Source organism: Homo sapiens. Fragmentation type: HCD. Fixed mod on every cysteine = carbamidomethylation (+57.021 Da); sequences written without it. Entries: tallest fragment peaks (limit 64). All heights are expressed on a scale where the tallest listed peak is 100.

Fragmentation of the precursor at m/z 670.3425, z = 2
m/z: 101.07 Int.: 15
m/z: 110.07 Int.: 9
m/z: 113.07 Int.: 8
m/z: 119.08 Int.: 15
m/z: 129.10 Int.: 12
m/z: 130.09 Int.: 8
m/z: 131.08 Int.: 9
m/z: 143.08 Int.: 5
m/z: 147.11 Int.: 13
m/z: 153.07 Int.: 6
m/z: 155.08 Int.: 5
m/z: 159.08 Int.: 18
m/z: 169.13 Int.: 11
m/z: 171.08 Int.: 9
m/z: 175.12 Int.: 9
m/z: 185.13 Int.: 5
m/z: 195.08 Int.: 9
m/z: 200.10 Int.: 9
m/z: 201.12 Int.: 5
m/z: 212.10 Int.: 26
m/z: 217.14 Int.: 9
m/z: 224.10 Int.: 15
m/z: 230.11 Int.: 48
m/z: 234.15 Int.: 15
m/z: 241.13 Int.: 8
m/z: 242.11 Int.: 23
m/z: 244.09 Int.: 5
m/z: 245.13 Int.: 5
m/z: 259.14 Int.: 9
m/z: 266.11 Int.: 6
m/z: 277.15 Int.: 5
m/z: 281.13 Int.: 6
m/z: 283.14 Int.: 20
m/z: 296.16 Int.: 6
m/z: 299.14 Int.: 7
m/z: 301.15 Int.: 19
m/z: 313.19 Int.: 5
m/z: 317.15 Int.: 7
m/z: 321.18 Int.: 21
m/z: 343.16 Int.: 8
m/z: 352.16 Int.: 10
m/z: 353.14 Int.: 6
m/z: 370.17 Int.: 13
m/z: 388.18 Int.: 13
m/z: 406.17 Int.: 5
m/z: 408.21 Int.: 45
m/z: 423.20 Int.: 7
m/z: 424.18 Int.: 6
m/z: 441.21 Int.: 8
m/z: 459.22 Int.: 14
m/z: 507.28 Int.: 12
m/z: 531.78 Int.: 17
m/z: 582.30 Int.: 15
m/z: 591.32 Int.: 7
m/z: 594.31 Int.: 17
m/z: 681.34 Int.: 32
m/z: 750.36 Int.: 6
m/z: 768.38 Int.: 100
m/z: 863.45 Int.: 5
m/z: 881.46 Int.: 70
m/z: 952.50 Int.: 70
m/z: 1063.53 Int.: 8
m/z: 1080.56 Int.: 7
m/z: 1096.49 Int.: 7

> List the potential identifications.
ASTQALSSSVSSSK (confidence 0.99)

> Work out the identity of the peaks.
Imm-Q (101.07), y1-H2O (129.10), y1-NH3 (130.09), a2 (131.08), y1 (147.11), b2 (159.08), internal-AL (185.13), internal-QA (200.10), internal-LS (201.12), internal-TQ-H2O (212.10), internal-TQ (230.11), y2 (234.15), b3-H2O (242.11), internal-TQA-H2O (283.14), internal-STQ-H2O (299.14), internal-TQA (301.15), internal-QAL (313.19), internal-STQ (317.15), y3 (321.18), b4-H2O (370.17), b4 (388.18), y4 (408.21), b5-H2O (441.21), b5 (459.22), y5 (507.28), y11-H2O++ (531.78), y12-H2O++ (582.30), y6 (594.31), y7 (681.34), y8-H2O (750.36), y8 (768.38), y9-H2O (863.45), y9 (881.46), y10 (952.50), y11-NH3 (1063.53), y11 (1080.56)

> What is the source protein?
DNA damage-binding protein 1 (DDB1, Q16531), residues 756 to 769.